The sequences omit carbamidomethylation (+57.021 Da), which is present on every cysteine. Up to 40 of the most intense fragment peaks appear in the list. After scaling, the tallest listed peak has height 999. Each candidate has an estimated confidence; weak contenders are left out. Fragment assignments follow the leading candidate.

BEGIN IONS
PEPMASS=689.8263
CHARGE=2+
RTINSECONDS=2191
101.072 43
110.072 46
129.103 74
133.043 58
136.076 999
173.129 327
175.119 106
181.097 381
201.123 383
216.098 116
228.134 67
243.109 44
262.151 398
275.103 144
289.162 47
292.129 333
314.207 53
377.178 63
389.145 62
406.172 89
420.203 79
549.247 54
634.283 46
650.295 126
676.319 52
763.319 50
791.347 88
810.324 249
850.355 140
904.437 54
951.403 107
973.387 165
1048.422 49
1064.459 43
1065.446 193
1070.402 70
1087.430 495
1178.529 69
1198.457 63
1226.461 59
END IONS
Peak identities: 101.072 -> imm Q | 173.129 -> a2 | 175.119 -> y1 | 201.123 -> b2 | 262.151 -> y2 | 314.207 -> b3 | 377.178 -> y3 | 634.283 -> y5 | 763.319 -> y6 | 850.355 -> y7 | 951.403 -> y8 | 1048.422 -> y9-17 | 1065.446 -> y9 | 1178.529 -> y10
Leading candidate: SLLNTSEQEN(deam)SR
Confidence: confident
Modified residues: deamidation on N10; Molecular formula: C54H91N17O25; Monoisotopic mass: 1377.6372 Da; Share of listed intensity explained: 33%; Backbone bonds with an ion: 9 of 11; Order taken from the database: S1-L2, Q8-E9

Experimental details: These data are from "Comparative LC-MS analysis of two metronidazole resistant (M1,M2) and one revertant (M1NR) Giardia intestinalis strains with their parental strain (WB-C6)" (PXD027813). Taxon: Giardia lamblia ATCC 50803. Sample details: material: trophozoite cells; medium: TYI-S-33; strain: WB-C6; genotype: parental, metronidazole sensitive. The proteins underwent trypsin digestion. The spectra come from Q Exactive Plus, and fragmentation was by HCD.